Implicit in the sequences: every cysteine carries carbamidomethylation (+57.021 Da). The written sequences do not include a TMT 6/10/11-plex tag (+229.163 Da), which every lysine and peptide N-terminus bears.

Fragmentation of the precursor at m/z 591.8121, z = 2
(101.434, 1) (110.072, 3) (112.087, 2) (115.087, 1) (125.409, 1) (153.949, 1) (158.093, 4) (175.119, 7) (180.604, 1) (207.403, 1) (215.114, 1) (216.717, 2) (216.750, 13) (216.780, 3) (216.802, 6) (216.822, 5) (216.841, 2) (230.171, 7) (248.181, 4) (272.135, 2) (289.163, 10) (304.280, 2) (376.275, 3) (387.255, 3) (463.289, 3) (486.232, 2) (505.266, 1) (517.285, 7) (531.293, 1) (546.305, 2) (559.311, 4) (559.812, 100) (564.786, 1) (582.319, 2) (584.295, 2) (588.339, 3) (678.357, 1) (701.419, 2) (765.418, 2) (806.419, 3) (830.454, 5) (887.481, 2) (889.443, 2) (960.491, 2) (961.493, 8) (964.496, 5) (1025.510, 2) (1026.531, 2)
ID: M[+15.9949]QFIEGGR (probable, 90%)
Modifications: oxidation on M1
Chemical formula: C48[13C]4H84N13[15N]O15S
Explained intensity: 60%
Cleavages seen: 6 of 7
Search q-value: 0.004
Measured neutral mass: 1181.610 Da
Cleavage: one end was not made by the enzyme
Order not fixed by the main ion series: none
Fragment annotation:
112.087	imm R-NH3
158.093	y1-NH3
175.119	y1
215.114	y2-NH3
230.171	intact tag
272.135	y3-NH3
289.163	y3
505.266	b2
531.293	y5
559.812	precursor-CH4SO 2+
588.339	b3-CH4SO
678.357	y6
701.419	b4-CH4SO
765.418	b4
806.419	y7
887.481	b6-CH4SO

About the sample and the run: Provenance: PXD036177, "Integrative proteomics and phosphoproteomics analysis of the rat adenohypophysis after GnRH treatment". Source species: Rattus norvegicus. Recorded for this sample: material: adenohypophysis; multiplexed conditions: negative control and GnRH (gonadorelin) treated. Digested with trypsin. The mass spectrometer used was Q Exactive HF, with HCD as the fragmentation method.